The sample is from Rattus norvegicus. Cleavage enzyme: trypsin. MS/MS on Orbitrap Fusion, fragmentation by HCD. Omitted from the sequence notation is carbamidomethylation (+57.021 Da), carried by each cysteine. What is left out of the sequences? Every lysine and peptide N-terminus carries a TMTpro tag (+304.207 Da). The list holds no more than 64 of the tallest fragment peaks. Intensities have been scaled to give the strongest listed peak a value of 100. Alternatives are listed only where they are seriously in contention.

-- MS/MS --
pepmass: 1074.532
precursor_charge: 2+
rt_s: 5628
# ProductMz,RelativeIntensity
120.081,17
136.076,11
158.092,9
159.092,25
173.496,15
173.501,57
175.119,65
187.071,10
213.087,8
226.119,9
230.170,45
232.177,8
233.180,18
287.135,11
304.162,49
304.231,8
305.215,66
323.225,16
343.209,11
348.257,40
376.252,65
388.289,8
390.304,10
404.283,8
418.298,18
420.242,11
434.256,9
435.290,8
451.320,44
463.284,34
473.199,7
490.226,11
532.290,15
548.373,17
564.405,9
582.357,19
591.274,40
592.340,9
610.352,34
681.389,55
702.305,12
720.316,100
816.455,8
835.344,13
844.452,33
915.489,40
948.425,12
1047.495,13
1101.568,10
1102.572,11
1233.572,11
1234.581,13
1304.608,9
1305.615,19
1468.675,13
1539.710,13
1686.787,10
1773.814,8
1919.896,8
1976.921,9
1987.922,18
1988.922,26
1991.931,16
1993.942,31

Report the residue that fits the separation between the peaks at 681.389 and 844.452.
It works out to 163.063, which fits tyrosine (Y) (residue mass 163.063).

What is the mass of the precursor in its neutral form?
The expression (m/z − 1.00728) × 2 evaluates to 2147.049 Da.

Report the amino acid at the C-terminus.
R, arginine.

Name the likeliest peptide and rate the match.
ASFAYAWVLDETGEER
Estimated probability: 0.99

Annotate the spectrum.
imm(F): 120.081
imm(Y): 136.076
y1-NH3: 158.092
imm(W): 159.092
y1: 175.119
int. GE: 187.071
y2-NH3: 287.135
y2: 304.162
whole tag: 305.215
a1: 348.257
b1: 376.252
a2: 435.290
b2: 463.284
y4-NH3: 473.199
y4: 490.226
a3: 582.357
y5: 591.274
b3-H2O: 592.340
b3: 610.352
b4: 681.389
y6-H2O: 702.305
y6: 720.316
a5: 816.455
y7: 835.344
b5: 844.452
b6: 915.489
y8: 948.425
y9: 1047.495
b7: 1101.568
b7 iso1: 1102.572
y10: 1233.572
y10 iso1: 1234.581
y11: 1304.608

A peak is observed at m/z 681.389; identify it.
The ion at m/z 681.389 is b4, corresponding to the first 4 residues (ASFA), charge 1+.